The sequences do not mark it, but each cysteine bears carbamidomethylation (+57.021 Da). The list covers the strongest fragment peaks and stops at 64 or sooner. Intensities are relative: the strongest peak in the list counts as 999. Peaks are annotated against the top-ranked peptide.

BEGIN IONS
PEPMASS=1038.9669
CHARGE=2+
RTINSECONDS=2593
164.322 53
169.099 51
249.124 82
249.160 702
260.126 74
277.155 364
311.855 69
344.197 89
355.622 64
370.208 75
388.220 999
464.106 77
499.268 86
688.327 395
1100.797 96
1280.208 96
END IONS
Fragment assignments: 388.220: y4, 688.327: y7 +AND, 277.155: b2 +YI, 370.208: y4-H2O, 249.160: a2, 249.124: internal FT
Candidate: YIFTIDDDCFVANDPSGK
Posterior probability: 0.60
Observed mass: 2075.919 Da

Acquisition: Sample organism: Glycine max. Sample details: strain: Williams 82; material: stem; genotype: GmIFS2-YFP transgenic; treatment: Sclerotinia sclerotiorum infection; extract: anti-GFP co-immunoprecipitation. Proteins were digested with trypsin. Which instrument? Q Exactive.